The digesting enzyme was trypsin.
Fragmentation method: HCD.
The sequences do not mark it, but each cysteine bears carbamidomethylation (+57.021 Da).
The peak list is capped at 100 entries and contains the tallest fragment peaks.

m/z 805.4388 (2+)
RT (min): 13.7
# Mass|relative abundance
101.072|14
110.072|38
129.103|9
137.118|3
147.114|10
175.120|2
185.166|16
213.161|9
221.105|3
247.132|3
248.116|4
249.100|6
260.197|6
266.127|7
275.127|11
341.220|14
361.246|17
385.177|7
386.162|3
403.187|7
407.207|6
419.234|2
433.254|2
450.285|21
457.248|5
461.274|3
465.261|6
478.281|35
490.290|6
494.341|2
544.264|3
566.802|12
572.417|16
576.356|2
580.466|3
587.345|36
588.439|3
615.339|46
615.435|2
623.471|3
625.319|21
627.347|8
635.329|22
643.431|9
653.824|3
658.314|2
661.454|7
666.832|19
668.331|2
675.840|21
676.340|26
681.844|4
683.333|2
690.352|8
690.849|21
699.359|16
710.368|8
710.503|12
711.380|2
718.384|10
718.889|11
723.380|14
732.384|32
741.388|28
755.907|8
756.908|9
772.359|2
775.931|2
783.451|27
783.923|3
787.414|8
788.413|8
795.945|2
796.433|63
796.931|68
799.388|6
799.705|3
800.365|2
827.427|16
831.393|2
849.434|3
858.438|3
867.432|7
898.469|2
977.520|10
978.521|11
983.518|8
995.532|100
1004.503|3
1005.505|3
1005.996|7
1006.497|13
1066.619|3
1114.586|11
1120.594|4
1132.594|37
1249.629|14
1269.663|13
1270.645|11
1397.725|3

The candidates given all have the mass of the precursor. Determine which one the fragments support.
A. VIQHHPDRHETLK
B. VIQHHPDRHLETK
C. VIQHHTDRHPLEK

A = VIQHHPDRHETLK. The number of matched b and y ions is 26 for A, 22 for B and 14 for C.

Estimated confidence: almost certain
Interpreted peaks: imm. Q = 101.07; imm. H = 110.07; y1-H2O = 129.10; y1 = 147.11; a2 = 185.17; b2 = 213.16; int. HH-CO = 247.13; y2 = 260.20; int. QH = 266.13; int. HH = 275.13; b3 = 341.22; y3 = 361.25; int. QHH = 403.19; a4 = 450.29; b4 = 478.28; y4 = 490.29; y9^2+ = 566.80; a5 = 587.35; b5 = 615.34; b10^2+ = 625.32; y5 = 627.35; y10^2+ = 635.33; b11-H2O^2+ = 666.83; b11^2+ = 675.84; b11^2+ M+1 = 676.34; y11-H2O^2+ = 690.35; y11-NH3^2+ = 690.85; y11^2+ = 699.36; b12-H2O^2+ = 723.38; b12^2+ = 732.38; y12^2+ = 755.91; y6 = 783.45; prec-H2O^2+ = 796.43; prec-NH3^2+ = 796.93; b7 = 827.43; y7 = 898.47; y8-H2O = 977.52; y8-H2O M+1 = 978.52; b8 = 983.52; y8 = 995.53; y9-H2O = 1114.59; b9 = 1120.59; y9 = 1132.59; b10 = 1249.63; y10 = 1269.66; y11 = 1397.73